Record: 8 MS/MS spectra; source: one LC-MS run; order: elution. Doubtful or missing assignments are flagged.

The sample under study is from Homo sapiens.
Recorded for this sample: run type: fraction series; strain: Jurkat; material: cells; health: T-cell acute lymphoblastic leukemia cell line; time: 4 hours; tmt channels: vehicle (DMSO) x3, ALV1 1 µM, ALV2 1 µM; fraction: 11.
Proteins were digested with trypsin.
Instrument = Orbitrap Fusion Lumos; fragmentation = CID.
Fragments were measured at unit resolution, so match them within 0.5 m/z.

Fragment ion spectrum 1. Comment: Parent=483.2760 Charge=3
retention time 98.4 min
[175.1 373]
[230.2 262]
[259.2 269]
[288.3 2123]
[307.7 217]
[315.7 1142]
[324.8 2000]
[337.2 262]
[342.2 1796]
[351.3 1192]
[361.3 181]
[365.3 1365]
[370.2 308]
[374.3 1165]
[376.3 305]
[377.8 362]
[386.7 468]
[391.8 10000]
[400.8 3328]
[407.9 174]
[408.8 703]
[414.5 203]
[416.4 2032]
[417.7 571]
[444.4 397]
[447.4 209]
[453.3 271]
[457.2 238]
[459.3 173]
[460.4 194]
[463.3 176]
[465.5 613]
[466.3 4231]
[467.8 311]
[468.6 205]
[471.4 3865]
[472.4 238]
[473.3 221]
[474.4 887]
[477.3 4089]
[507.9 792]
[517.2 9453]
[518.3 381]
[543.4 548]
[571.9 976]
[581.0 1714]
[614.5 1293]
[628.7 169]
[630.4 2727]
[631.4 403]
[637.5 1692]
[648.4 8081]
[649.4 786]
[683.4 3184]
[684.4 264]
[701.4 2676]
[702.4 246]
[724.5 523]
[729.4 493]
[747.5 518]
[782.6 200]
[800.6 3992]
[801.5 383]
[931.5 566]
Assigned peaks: 391.8 [b6-H2O(2+)]; 517.2 [b8(2+) or y4]; 648.4 [y5]; 466.3 [b7(2+)]; 477.3 [parent-H2O(3+)]; 800.6 [b6]; 400.8 [b6(2+)]; 683.4 [b5-H2O]; 630.4 [y5-H2O]; 701.4 [b5]; 288.3 [y2]; 416.4 [y3]; 324.8 [y5(2+)]; 342.2 [b5-H2O(2+)]; 581.0 [b9(2+)]; 637.5 [b10(2+)]; 365.3 [y6-H2O(2+)]; 614.5 [b4]; 351.3 [b5(2+)]; 374.3 [y6(2+)]; 315.7 [y5-H2O(2+)]; 571.9 [b9-H2O(2+)]; 507.9 [b8-H2O(2+)]; 649.4 [y5 13C]; 931.5 [b7]; 543.4 [b3]; 747.5 [y6]; 729.4 [y6-H2O]; 801.5 [b6 13C]; 175.1 [y1]; 453.3 [y8(2+)]; 259.2 [y4(2+)]; 684.4 [b5-H2O 13C]; 702.4 [b5 13C]
First choice: [+229.1629]-LAEASVMTQLR - 99%

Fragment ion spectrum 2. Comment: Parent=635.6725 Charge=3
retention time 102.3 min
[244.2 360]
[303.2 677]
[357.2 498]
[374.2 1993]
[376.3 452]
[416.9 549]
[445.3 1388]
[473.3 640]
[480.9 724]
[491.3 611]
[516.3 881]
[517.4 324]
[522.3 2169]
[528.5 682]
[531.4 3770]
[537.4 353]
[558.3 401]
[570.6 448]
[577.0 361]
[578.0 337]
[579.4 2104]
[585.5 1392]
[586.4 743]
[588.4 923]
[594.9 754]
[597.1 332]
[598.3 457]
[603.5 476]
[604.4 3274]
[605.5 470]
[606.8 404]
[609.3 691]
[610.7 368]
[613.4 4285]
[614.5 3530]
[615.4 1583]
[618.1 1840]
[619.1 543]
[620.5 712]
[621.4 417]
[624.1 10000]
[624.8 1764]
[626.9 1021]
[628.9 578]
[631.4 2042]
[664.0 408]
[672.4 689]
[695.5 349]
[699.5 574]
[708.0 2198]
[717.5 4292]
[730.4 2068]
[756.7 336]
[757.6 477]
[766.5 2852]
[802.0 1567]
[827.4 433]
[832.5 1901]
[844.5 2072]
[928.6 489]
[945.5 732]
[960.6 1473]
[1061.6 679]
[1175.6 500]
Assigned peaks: 717.5 [b4]; 613.4 [y6-H2O]; 531.4 [b7(2+)]; 604.4 [b3]; 766.5 [b12(2+)]; 708.0 [y13(2+)]; 522.3 [b7-H2O(2+)]; 579.4 [b8-H2O(2+)]; 844.5 [y8]; 730.4 [y7]; 631.4 [y6]; 374.2 [y3]; 832.5 [b5]; 802.0 [b13(2+)]; 960.6 [b6]; 445.3 [y4]; 588.4 [b8(2+)]; 516.3 [y5]; 594.9 [y11(2+)]; 945.5 [y9]; 1061.6 [b7]; 303.2 [y2]; 491.3 [b2]; 628.9 [b9-H2O(2+)]; 1175.6 [b8]; 605.5 [b3 13C]; 537.4 [y10(2+)]; 695.5 [b10(2+)]; 517.4 [y5 13C]
First choice: [+229.1629]-NFILDQTNVS[+27.9949]AAAQR - 90%

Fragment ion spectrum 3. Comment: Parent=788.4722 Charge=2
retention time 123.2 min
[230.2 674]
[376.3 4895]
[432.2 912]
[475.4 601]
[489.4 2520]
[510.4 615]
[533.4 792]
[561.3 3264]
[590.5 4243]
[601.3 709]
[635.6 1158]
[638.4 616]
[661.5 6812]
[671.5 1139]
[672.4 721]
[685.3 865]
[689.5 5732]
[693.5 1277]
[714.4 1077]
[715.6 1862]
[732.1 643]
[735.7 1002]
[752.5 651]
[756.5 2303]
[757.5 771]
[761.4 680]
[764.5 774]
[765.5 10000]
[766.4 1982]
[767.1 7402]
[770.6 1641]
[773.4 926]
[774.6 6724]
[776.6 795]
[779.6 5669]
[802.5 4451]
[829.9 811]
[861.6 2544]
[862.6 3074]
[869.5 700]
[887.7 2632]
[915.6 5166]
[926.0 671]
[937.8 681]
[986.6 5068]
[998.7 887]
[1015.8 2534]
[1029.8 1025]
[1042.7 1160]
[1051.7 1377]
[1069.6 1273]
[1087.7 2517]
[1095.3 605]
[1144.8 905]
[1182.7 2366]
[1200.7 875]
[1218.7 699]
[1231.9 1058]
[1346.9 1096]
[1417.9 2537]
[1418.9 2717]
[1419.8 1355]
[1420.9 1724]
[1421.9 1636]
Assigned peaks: 661.5 [y4]; 774.6 [y5]; 689.5 [b4]; 779.6 [parent-H2O(2+)]; 915.6 [b6]; 986.6 [b7]; 376.3 [y1]; 802.5 [b5]; 590.5 [y3]; 561.3 [b3]; 887.7 [y6]; 1015.8 [y7]; 489.4 [y2]; 1087.7 [b8]; 1182.7 [b9-H2O]; 756.5 [y5-H2O]; 1069.6 [b8-H2O]; 671.5 [b4-H2O]; 1231.9 [y9]; 432.2 [b2]; 1144.8 [y8]; 998.7 [y7-NH3]; 1200.7 [b9]; 533.4 [a3]
First choice: [+229.1629]-S[+27.9949]SEQILATLK[+229.1629] - 70% / [+229.1629]-SS[+27.9949]EQILATLK[+229.1629] - 20%

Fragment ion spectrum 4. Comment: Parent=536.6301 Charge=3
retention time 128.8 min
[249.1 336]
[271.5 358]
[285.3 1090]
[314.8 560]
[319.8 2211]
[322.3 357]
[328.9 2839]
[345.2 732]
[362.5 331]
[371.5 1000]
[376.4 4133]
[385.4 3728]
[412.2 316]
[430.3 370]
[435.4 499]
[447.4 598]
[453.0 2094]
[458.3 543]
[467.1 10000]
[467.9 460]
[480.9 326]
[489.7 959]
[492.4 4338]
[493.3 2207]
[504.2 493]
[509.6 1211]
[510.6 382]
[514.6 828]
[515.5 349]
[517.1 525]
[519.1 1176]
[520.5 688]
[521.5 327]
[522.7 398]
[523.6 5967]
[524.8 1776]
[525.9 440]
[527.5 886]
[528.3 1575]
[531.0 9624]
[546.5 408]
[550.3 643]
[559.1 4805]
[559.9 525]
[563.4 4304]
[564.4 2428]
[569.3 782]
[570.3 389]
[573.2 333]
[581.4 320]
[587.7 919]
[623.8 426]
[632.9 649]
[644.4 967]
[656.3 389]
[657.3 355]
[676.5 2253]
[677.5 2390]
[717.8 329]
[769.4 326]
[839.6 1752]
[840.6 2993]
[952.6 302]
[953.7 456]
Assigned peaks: 467.1 [b6(2+)]; 531.0 [parent-H2O(3+)]; 523.6 [b7(2+)]; 559.1 [b8(2+)]; 492.4 [y4]; 563.4 [y5]; 385.4 [b5(2+)]; 328.9 [b4(2+)]; 676.5 [y6]; 839.6 [y7]; 285.3 [b3(2+)]; 587.7 [b9(2+)]; 569.3 [b3]; 345.2 [b1]; 520.5 [y9(2+)]; 435.4 [y3]; 656.3 [b4]; 570.3 [b3 13C]; 322.3 [y2]; 769.4 [b5]; 952.6 [y8]
First choice: [+229.1629]-N[+0.9840]SHSLYLAGIFR - 95%

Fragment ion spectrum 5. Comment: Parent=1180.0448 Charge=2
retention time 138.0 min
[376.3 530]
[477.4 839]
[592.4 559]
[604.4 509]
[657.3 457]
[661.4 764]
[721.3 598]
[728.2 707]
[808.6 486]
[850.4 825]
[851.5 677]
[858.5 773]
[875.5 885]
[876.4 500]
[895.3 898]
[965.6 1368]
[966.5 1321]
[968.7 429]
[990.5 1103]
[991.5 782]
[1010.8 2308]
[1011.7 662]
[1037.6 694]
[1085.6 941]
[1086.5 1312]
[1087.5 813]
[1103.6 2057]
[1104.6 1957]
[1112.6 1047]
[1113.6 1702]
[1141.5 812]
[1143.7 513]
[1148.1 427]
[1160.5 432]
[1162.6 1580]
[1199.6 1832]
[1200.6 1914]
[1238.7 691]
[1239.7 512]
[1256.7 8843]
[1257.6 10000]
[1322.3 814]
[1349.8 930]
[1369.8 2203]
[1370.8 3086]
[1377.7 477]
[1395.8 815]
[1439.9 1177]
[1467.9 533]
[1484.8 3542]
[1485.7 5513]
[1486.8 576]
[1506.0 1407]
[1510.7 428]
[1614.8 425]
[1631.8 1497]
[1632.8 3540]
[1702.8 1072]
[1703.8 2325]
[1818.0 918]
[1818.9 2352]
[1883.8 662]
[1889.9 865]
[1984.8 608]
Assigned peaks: 1256.7 [y9]; 1484.8 [y11]; 1369.8 [y10]; 1103.6 [b11]; 1199.6 [y8]; 1631.8 [y12]; 965.6 [y6]; 1086.5 [b11-NH3]; 990.5 [b10]; 1702.8 [y13]; 1112.6 [y7]; 1085.6 [b11-H2O]; 1818.0 [y14]; 875.5 [b9]; 477.4 [y2]; 850.4 [y5]; 1087.5 [b11-NH3 13C]; 991.5 [b10 13C]; 858.5 [b9-NH3]; 1037.6 [y17(2+)]; 1238.7 [y9-H2O]; 721.3 [y4]; 592.4 [y3]; 376.3 [y1]; 1143.7 [b12-NH3]; 876.4 [b9 13C]; 1377.7 [b14-NH3]; 657.3 [b7]; 1160.5 [b12]; 1614.8 [y12-NH3]
First choice: GEVNAADAFDIGSFDEEDTK[+229.1629] - 99%

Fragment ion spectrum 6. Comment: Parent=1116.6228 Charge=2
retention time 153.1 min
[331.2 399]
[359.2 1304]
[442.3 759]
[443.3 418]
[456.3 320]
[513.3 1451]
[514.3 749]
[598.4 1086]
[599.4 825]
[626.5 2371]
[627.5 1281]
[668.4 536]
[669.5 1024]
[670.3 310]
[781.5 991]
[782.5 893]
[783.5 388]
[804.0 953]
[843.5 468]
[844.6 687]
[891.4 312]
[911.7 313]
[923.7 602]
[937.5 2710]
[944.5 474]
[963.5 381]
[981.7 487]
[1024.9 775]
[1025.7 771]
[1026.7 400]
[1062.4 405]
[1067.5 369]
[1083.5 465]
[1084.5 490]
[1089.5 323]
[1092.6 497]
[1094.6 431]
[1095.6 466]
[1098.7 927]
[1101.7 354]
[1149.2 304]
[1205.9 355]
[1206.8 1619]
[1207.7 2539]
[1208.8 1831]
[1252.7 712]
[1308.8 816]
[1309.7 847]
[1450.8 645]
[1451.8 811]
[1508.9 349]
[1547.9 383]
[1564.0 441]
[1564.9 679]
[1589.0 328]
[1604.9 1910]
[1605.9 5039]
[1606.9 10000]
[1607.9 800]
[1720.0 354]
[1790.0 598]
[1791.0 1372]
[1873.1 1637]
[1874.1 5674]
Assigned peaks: 1605.9 [y15]; 937.5 [y18(2+)]; 1207.7 [y11]; 626.5 [b4]; 1208.8 [y11 13C]; 1873.1 [y18]; 513.3 [b3]; 359.2 [b1]; 627.5 [b4 13C]; 598.4 [a4]; 781.5 [y7]; 1308.8 [y12]; 442.3 [y4]; 1450.8 [b12]; 923.7 [b7]; 1790.0 [b15]; 668.4 [y6]; 1092.6 [y10-H2O]; 981.7 [y9]; 1564.0 [b13]; 331.2 [a1]; 1508.9 [y14]; 1589.0 [y15-NH3]; 456.3 [b2]
First choice: [+229.1629]-EPGIPSLTPQ[+0.9840]AELPEPAVR picked at isotope +1 - 90%

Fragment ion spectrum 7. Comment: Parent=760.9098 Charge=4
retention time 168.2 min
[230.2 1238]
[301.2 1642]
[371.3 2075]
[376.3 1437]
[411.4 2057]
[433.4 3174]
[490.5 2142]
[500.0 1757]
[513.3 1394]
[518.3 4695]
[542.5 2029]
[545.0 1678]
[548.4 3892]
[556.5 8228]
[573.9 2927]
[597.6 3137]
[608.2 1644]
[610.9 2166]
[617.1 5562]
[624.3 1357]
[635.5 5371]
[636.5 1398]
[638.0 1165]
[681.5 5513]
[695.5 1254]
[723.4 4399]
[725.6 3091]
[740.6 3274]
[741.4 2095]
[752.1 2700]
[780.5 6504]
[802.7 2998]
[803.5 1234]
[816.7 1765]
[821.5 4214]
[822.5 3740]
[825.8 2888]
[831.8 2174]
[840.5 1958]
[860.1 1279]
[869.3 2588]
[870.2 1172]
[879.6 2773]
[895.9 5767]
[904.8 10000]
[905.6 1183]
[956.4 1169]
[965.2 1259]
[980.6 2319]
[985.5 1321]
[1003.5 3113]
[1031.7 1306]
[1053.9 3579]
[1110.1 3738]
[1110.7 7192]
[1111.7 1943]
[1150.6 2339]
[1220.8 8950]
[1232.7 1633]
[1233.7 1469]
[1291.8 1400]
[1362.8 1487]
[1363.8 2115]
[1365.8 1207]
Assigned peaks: 904.8 [b16(2+)]; 556.5 [b9(2+)]; 617.1 [y10(2+)]; 635.5 [y4]; 821.5 [y5]; 548.4 [y3]; 1110.1 [b21(2+)]; 1053.9 [b20(2+)]; 433.4 [y2]; 725.6 [b12(2+) or b5]; 825.8 [b14(2+)]; 869.3 [b15(2+)]; 980.6 [b8-H2O]; 411.4 [y5(2+)]; 816.7 [b14-H2O(2+)]; 500.0 [b8(2+)]; 1232.7 [y10]; 1233.7 [y10 13C]; 376.3 [y1]; 636.5 [y4 13C]; 860.1 [y15(2+) or b15-H2O(2+)]; 965.2 [y17(2+)]
First choice: [+229.1629]-THSGLTDGIPLQSISAPGSGIWSDGK[+229.1629] picked at isotope +1 - 98%

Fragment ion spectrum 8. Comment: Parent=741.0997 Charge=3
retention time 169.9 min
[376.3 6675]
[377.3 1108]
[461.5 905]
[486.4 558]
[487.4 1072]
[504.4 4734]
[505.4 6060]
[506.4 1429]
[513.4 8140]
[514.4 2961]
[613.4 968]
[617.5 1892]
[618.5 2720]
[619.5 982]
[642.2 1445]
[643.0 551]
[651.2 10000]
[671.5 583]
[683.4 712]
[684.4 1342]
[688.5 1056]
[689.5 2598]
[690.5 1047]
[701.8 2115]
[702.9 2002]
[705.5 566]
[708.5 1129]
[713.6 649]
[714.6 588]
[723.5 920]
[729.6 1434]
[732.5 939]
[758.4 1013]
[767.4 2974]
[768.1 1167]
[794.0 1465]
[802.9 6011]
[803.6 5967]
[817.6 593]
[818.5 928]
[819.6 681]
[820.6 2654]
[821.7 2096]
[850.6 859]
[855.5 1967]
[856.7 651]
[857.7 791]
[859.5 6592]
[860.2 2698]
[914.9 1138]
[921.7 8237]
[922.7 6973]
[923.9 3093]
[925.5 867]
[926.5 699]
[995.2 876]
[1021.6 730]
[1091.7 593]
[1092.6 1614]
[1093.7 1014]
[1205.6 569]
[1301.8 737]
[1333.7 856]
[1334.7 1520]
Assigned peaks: 651.2 [y9(2+)]; 921.7 [b7]; 513.4 [b3]; 376.3 [y1]; 859.5 [b14(2+)]; 802.9 [b13(2+)]; 504.4 [y2]; 923.9 [b15(2+)]; 767.4 [b12(2+)]; 514.4 [b3 13C]; 820.6 [b6]; 689.5 [b5-H2O]; 701.8 [y10(2+)]; 855.5 [y13(2+)]; 617.5 [y3]; 794.0 [b13-H2O(2+)]; 377.3 [y1 13C]; 487.4 [y2-NH3]; 688.5 [y4]; 690.5 [b5-H2O 13C]; 758.4 [y11(2+) or b12-H2O(2+)]; 461.5 [b7(2+)]; 850.6 [b14-H2O(2+)]; 817.6 [y5]; 671.5 [y4-NH3]; 486.4 [y2-H2O]
First choice: [+229.1629]-LGLPPLTPEQ[+0.9840]QEALQK[+229.1629] - 50% / [+229.1629]-LGLPPLTPEQQ[+0.9840]EALQK[+229.1629] - 45%